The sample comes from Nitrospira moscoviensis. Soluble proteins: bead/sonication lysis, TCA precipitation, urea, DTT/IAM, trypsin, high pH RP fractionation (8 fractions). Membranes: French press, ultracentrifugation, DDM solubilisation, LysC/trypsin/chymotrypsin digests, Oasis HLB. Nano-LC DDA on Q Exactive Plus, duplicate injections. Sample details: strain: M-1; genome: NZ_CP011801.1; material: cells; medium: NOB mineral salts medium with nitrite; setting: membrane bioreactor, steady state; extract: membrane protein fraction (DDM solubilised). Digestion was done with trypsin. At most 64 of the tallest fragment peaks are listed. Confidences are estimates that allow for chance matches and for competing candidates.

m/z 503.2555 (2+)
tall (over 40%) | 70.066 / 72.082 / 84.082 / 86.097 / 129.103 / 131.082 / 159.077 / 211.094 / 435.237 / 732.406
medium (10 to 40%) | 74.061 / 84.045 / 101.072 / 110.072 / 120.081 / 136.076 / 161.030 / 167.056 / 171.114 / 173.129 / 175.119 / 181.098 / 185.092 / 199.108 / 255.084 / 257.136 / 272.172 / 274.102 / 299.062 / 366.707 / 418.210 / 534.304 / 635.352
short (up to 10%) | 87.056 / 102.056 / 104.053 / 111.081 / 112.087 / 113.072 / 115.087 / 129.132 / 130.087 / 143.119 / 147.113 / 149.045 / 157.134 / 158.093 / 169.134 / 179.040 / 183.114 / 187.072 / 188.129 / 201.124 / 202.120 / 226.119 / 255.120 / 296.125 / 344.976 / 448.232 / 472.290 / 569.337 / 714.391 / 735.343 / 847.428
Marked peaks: 435.237 y3 +PRY | 534.304 y4 +V | 635.352 y5 +T | 732.406 y6 +P | 366.707 y6++ | 847.428 y7 +D | 159.077 b2 +SA | 274.102 b3 +D | 418.210 y3-NH3 | 714.391 y6-H2O | 131.082 a2 | 171.114 PT-CO internal | 173.129 TV-CO internal | 181.098 PT-H2O internal | 183.114 TV-H2O internal | 187.072 AD internal | 199.108 PT internal | 201.124 TV internal | 70.066 Imm-P | 72.082 Imm-V | 74.061 Imm-T | 112.087 Imm-R-NH3 | 136.076 Imm-Y
Ranked matches: {"SADPTVPRY": "very strong"}
Mods: none
Calculated monoisotopic mass: 1004.4927 Da
Error: +3.7 ppm
Explained intensity: 48%
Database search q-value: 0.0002
Observed mass: 1004.496 Da